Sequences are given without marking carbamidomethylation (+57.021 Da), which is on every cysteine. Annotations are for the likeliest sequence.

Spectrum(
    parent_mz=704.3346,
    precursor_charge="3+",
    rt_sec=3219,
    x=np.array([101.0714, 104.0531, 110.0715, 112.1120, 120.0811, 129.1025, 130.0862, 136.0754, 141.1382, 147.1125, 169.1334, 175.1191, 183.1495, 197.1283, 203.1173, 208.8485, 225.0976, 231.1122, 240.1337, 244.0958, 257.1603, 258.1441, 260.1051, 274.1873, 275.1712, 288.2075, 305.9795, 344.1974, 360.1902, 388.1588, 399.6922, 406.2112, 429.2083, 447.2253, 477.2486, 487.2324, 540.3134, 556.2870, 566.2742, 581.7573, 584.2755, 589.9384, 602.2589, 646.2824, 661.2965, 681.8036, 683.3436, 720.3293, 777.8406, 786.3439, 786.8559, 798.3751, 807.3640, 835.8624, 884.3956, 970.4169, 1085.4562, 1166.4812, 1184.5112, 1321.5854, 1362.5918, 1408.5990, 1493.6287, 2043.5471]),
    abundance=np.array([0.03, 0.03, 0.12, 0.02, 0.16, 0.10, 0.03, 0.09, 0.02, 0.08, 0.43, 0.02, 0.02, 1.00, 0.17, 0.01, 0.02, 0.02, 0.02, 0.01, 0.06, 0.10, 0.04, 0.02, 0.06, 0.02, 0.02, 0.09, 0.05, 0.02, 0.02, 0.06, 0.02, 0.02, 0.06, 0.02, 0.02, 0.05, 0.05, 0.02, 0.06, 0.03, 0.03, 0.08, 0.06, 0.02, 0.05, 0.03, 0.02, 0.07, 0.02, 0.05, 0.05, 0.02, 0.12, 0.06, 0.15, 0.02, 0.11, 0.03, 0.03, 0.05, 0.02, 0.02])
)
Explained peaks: 147.1125 = y1 +K, 275.1712 = y2 +Q, 406.2112 = y3 +M, 477.2486 = y4 +A, 720.3293 = y6 +NE, 807.3640 = y7 +S, 970.4169 = y8 +Y, 1085.4562 = y9 +D, 1184.5112 = y10 +V, 1321.5854 = y11 +H, 661.2965 = y11++, 1408.5990 = y12 +S, 786.3439 = y13++ +Y, 835.8624 = y14++ +V, 884.3956 = y15++ +P, 589.9384 = y15+++, 197.1283 = b2 +(+26)-LG, 344.1974 = b3 +F, 540.3134 = b5 +PV, 129.1025 = y1-H2O, 130.0862 = y1-NH3, 257.1603 = y2-H2O, 258.1441 = y2-NH3, 777.8406 = y13-NH3++, 112.1120 = a1, 169.1334 = a2, 225.0976 = int(SH), 260.1051 = int(MQ), 360.1902 = int(PVY), 388.1588 = int(YSH), 447.2253 = int(PVYS), 487.2324 = int(VYSH), 101.0714 = immonium Q, 104.0531 = immonium M, 110.0715 = immonium H, 120.0811 = immonium F, 136.0754 = immonium Y
Call: (+26)-LGFPVYSHVDYSNEAMQK, very likely, 85%
PTMs: an acetaldehyde adduct on the N-terminus | Calculated monoisotopic mass: 2109.9830 Da | Error: -0.5 ppm | Intensity explained: 80% | Protein's organism: Homo sapiens | Neutral mass: 2109.982 Da | Order not fixed by the main ion series: L1-G2, N13-E14

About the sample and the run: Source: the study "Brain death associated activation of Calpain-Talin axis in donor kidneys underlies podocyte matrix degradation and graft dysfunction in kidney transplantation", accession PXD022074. The sample was obtained from Homo sapiens. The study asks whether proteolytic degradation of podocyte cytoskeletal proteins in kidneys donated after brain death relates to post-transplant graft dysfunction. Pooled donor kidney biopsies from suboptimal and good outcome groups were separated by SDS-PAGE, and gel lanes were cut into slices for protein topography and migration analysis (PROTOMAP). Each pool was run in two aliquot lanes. Digestion of the proteins employed trypsin. Acquisition instrument: Q Exactive HF.